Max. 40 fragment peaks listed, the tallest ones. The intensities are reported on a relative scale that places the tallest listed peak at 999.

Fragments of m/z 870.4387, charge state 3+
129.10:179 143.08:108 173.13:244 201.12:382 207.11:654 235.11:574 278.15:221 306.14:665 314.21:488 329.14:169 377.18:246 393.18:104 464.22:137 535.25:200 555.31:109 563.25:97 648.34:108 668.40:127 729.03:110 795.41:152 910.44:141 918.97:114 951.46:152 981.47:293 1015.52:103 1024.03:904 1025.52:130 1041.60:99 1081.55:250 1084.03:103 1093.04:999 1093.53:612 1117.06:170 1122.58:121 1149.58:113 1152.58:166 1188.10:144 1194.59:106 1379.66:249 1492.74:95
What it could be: {"SFAAADPLTDKIGQNVADFLAADMK": "firm"}
Intensity explained: 65%; Bonds covered: 17 of 24; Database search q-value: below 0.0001; Observed mass: 2608.294 Da; Order not fixed by the main ion series: S1-F2, P7-L8, T9-K11, G13-Q14, N15-V16, M24-K25
Assignments: y19^2 (1024.03), b3 (306.14), a2 (207.11), b2 (235.11), y9 (981.47), y20^2 (1081.55), y13 (1379.66), b4 (377.18), y2 (278.15), y5 (535.25), y1-18 (129.10), y21^2 (1117.06), internal-AAAD (329.14), y22^2 (1152.58), y7 (795.41), y23^2 (1188.10), y8 (910.44), y4 (464.22), internal-PLTDKI (668.40), y17^2 (918.97), internal-PLTDK (555.31), internal-AA (143.08), y6 (648.34), y11 (1194.59), y3 (393.18), y19-17^2 (1015.52), b6 (563.25), y14 (1492.74)

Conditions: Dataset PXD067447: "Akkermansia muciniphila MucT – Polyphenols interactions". The sample comes from Akkermansia muciniphila ATCC BAA-835. The sample: strain: MucT (ATCC BAA-835); material: cells; medium: basal medium; treatment: vehicle control; time: 21 h. The protease here was trypsin. Instrument: Orbitrap Exploris 480 (fragmentation by HCD).